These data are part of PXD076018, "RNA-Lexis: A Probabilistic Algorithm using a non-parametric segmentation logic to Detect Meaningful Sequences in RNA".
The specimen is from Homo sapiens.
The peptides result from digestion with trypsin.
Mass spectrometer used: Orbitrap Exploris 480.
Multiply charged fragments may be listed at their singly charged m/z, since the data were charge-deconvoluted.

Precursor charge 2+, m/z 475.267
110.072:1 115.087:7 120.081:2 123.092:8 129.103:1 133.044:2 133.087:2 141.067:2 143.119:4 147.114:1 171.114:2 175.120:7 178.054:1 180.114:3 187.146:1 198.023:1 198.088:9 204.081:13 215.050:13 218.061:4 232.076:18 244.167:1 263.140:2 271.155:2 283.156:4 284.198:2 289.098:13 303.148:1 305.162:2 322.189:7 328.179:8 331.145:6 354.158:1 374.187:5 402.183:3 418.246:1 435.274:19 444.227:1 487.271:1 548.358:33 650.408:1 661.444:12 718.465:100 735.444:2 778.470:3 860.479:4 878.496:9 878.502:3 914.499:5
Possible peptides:
- AC[+57.0215]GLIIFR | near certain
Elemental formula: C43H72N12O10S
Calculated mass: 948.5215 Da
Bond coverage: 7 of 7
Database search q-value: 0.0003
From protein: Bis(5'-nucleosyl)-tetraphosphatase [asymmetrical] (NUDT2, P50583)
Location: 5-12
Protein's organism: Homo sapiens
Precursor neutral mass: 948.519 Da
Residues the ladder does not order: none
Peak annotations: 120.081 [F immonium], 133.044 [C(cam) immonium], 143.119 [int(GL-CO)], 171.114 [int(GL)], 175.120 [y(1)], 204.081 [a(2)], 218.061 [int(C[+57.0215]G)], 232.076 [b(2)], 284.198 [int(GLI)], 289.098 [b(3)], 305.162 [y(2)-NH3], 322.189 [y(2)], 331.145 [int(C[+57.0215]GL)], 374.187 [a(4)], 402.183 [b(4)], 418.246 [y(3)-NH3], 435.274 [y(3)], 444.227 [int(C[+57.0215]GLI)], 548.358 [y(4)], 661.444 [y(5)], 718.465 [y(6)], 878.496 [y(7)]